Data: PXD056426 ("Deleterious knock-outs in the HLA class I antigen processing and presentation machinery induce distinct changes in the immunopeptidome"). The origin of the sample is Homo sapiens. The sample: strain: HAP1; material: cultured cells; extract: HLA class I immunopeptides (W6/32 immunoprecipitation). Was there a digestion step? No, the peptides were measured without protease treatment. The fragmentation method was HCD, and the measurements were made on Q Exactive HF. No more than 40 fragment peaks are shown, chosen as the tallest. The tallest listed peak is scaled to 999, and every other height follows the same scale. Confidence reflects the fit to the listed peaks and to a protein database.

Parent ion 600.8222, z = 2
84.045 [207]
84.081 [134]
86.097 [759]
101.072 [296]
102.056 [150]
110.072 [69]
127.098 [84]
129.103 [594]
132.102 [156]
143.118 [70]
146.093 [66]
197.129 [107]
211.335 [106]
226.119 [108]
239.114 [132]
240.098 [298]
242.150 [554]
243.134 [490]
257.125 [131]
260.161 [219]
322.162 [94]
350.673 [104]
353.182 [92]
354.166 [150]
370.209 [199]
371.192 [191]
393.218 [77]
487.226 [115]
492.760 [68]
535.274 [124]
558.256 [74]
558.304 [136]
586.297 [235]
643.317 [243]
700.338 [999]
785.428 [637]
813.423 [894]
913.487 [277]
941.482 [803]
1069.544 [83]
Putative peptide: RESNVGGIQQL
Reliability: 99%
Mods: none
Calculated monoisotopic mass: 1199.6258 Da
Precursor mass error: +3.3 ppm
Matched intensity: 78%
Bond coverage: 7 of 10
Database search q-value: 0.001
Species: Homo sapiens
Neutral mass: 1199.630 Da
Fragment matches: 132.102 is y1+, 260.161 is y2+, 487.226 is b4+, 586.297 is b5+, 643.317 is b6+, 322.162 is b6++, 700.338 is b7+, 350.673 is b7++, 813.423 is b8+, 941.482 is b9+, 1069.544 is b10+, 535.274 is b10++, 242.150 is y2-H2O+, 243.134 is y2-NH3+, 370.209 is y3-H2O+, 371.192 is y3-NH3+, 558.304 is a5+, 785.428 is a8+, 913.487 is a9+, 257.125 is internal QQ, 84.045 is immonium E-H2O, 86.097 is immonium L/I, 101.072 is immonium Q, 102.056 is immonium E